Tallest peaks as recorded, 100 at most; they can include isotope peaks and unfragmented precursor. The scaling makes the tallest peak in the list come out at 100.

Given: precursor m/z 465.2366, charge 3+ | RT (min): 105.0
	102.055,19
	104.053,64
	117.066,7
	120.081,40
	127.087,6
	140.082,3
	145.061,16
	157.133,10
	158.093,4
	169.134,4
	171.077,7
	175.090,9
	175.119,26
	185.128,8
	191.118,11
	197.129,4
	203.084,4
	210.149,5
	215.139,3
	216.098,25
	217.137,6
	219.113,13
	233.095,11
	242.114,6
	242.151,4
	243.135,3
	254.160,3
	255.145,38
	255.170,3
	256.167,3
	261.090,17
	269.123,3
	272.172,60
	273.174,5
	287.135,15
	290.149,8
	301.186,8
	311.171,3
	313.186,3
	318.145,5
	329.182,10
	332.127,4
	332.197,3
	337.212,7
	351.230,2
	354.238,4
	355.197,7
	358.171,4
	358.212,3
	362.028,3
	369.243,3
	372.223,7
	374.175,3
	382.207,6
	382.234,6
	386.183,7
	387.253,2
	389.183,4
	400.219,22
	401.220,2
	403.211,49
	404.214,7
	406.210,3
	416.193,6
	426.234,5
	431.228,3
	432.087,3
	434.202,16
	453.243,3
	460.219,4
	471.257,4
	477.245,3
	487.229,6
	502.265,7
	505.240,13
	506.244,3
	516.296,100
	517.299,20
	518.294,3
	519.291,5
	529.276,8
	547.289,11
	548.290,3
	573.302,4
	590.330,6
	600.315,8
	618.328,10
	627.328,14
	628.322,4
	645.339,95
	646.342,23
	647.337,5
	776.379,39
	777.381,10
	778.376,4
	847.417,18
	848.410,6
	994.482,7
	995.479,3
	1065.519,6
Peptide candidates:
  SGAIAFAMELMPR, probability 99%
Chemical formula: C61H100N16O17S2 | Monoisotopic mass: 1392.6894 Da | Precursor error: -1.0 ppm | Matched intensity: 81% | Bond coverage: 11 of 12
Peak assignments: 102.055 = imm. E; 104.053 = imm. M; 117.066 = a(2); 120.081 = imm. F; 145.061 = b(2); 157.133 = int. AI-CO; 158.093 = y(1)-NH3; 175.090 = int. AM-CO; 175.119 = y(1); 185.128 = int. AI; 191.118 = int. AF-CO; 203.084 = int. AM; 215.139 = int. EL-CO; 216.098 = b(3); 219.113 = int. AF; 233.095 = int. ME-CO; 242.151 = int. GAI; 243.135 = int. EL; 254.160 = y(2)-H2O; 255.145 = y(2)-NH3; 256.167 = int. AIA; 261.090 = int. ME; 272.172 = y(2); 273.174 = y(2) iso1; 290.149 = int. AFA; 301.186 = a(4); 311.171 = b(4)-H2O; 313.186 = int. GAIA; 329.182 = b(4); 332.127 = int. AME; 332.197 = int. IAF; 372.223 = a(5); 374.175 = int. MEL; 382.207 = b(5)-H2O; 386.183 = y(3)-NH3; 400.219 = b(5); 401.220 = b(5) iso1; 403.211 = y(3); 404.214 = y(3) iso1; 516.296 = y(4); 517.299 = y(4) iso1; 519.291 = a(6); 529.276 = b(6)-H2O; 547.289 = b(6); 548.290 = b(6) iso1; 590.330 = a(7); 600.315 = b(7)-H2O; 618.328 = b(7); 627.328 = y(5)-H2O; 645.339 = y(5); 646.342 = y(5) iso1; 776.379 = y(6); 777.381 = y(6) iso1; 847.417 = y(7); 994.482 = y(8); 995.479 = y(8) iso1; 1065.519 = y(9)

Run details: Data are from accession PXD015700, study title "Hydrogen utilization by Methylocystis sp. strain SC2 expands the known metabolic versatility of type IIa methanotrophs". The sample under study is from Methylocystis hydrogenophila. Digestion: trypsin. The experiment used Q Exactive as its mass spectrometer.